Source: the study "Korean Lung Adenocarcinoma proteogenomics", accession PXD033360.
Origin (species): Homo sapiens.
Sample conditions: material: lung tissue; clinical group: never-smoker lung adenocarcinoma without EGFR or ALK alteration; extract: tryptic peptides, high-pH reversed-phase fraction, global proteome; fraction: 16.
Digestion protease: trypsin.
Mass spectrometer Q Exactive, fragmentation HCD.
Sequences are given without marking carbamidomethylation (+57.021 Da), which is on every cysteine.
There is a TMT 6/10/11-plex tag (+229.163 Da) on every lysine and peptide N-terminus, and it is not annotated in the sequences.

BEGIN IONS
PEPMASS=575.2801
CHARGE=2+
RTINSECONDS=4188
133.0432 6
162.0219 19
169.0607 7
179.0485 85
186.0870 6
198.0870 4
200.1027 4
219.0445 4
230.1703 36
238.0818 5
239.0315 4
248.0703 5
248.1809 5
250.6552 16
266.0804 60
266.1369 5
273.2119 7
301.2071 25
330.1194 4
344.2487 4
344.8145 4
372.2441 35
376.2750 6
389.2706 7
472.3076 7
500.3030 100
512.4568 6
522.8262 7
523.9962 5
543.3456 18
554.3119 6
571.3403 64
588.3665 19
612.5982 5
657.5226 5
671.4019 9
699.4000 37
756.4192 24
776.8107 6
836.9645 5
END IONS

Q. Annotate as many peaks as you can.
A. y1 (179.0485), y2 (266.0804), b1 (301.2071), b2 (372.2441), b3 (500.3030), b4 (571.3403), b5 (699.4000), b6 (756.4192), y2-18 (248.0703), b4-17 (554.3119), a1 (273.2119), a2 (344.2487), a3 (472.3076), a4 (543.3456), a5 (671.4019), internal QG (186.0870), internal AQ (200.1027), immonium C(cam) (133.0432), intact tag (230.1703)

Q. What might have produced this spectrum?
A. AAQAQGQSC (0.99)

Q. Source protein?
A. Fibulin-1 (FBLN1, P23142), residues 118 to 126.